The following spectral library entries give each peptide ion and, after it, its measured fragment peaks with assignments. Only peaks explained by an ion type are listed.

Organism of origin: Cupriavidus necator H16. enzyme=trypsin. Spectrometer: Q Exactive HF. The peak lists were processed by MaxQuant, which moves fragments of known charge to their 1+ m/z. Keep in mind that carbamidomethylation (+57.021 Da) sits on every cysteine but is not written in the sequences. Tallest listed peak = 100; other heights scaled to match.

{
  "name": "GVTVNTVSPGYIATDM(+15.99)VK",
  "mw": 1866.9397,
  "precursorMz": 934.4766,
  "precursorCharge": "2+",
  "Mz": [129.102,136.075,147.113,157.097,173.129,183.113,198.088,201.124,214.118,216.098,240.135,258.145,297.156,315.165,318.144,329.217,339.204,357.215,393.217,402.196,405.174,416.217,444.244,454.237,502.268,508.243,545.293,554.293,609.289,616.328,653.359,680.331,793.404,949.499,1046.552,1110.551,1133.581,1197.582,1232.650,1296.647,1447.751,1511.728],
  "i": [56,6,12,40,39,14,19,31,11,29,100,86,28,31,14,10,44,10,14,6,6,8,7,7,5,9,8,14,17,13,10,30,8,7,47,68,52,74,16,11,8,11],
  "assignment": ["a2","imm. Y","y1","b2","int VT-CO","int VT-H2O","int NT-H2O","int VT","int VN","int NT","b3-H2O","b3","int TVN-H2O","int TVN","int PGY","a4","b4-H2O","b4","y3","int NTVS","int SPGY","int TVNT","y4-CH4SO","b5-NH3","int PGYIA","y4","y5-CH4SO","b6-H2O","y5","y6-CH4SO","b7-H2O","y6","y7","y9-CH4SO","y10-CH4SO","y10","y11-CH4SO","y11","y12-CH4SO","y12","y14-CH4SO","y14"]
}
Est. probability: 99%

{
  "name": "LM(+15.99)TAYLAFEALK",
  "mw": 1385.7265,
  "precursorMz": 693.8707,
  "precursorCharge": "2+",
  "Mz": [102.056,120.081,129.103,130.086,136.076,147.113,173.092,197.128,201.086,219.113,249.091,260.197,261.127,277.118,298.178,318.147,320.128,331.233,336.153,344.163,348.154,362.174,415.203,419.195,460.273,607.345,678.380,791.469,954.530,1025.556,1126.603],
  "i": [10,58,55,37,55,64,13,41,12,18,35,47,100,17,17,17,12,30,15,30,19,19,16,13,15,23,37,24,37,31,67],
  "assignment": ["imm. E","imm. F","y1-H2O","y1-NH3","imm. Y","y1","int TA","b2-CH4SO","int EA","int AF","int M(+15.99)T","y2","b2","int FE","b3-CH4SO","int TAY-H2O","int M(+15.99)TA","y3","int TAY","b3-H2O","int AFE","b3","b4-H2O","int AFEA","y4","y5","y6","y7","y8","y9","y10"]
}
Est. probability: 99%

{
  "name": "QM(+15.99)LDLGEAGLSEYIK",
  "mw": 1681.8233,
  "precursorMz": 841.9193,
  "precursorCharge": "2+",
  "Mz": [101.072,102.055,129.103,130.087,136.076,147.113,259.075,260.198,276.101,325.187,372.161,380.144,423.256,486.201,487.187,639.325,809.439,880.474,1066.538,1294.665],
  "i": [16,14,43,29,100,34,83,11,25,14,20,10,16,17,38,14,19,17,27,14],
  "assignment": ["a1","imm. E","y1-H2O","y1-NH3","imm. Y","y1","b2-NH3","y2","b2","b3-CH4SO","b3-NH3","int SEY","y3","b4-H2O","b4-NH3","y5","y7","y8","y10","y12"]
}
Est. probability: 99%

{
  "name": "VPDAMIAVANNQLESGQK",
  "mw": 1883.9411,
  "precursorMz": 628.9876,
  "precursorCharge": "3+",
  "Mz": [101.072,102.056,129.103,130.087,143.119,147.113,169.134,171.114,185.093,186.087,197.129,213.088,229.094,243.108,258.145,273.119,284.125,312.156,316.170,332.195,355.199,383.191,415.165,419.225,514.233,528.248,530.258,548.268,599.288,627.319,661.353,670.363,698.355,772.392,789.419,797.417,903.448,1000.474,1071.511],
  "i": [31,9,65,27,26,40,13,21,10,34,10,23,18,16,18,7,47,9,9,29,8,23,34,59,19,21,11,65,46,29,63,8,100,14,11,24,18,9,9],
  "assignment": ["imm. Q","imm. E","y1-H2O","y1-NH3","int AV-CO","y1","a2","int AV","int PD-CO","int AN","b2","int PD","int NN","int NQ","y2-NH3","int SGQ","int PDA","b3","int AMI","y3","a4","b4","int PDAM","y4","b5","int PDAMI","y5-H2O","y5","int PDAMIA","b6","y6","a7","b7","y7-NH3","y7","b8","y8","y9-NH3","y10-NH3"]
}
Est. probability: 99%

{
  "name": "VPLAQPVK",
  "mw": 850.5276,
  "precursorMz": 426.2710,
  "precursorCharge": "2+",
  "Mz": [101.071,129.102,130.086,147.113,169.134,197.128,246.180,282.181,313.187,343.234,410.240,454.264,542.331,655.415,752.462],
  "i": [36,64,42,75,70,45,9,19,12,100,52,9,48,68,42],
  "assignment": ["imm. Q","y1-H2O","y1-NH3","y1","a2","b2","y2","int PLA","int LAQ","y3","int PLAQ","y4-NH3","y5","y6","y7"]
}
Est. probability: 99%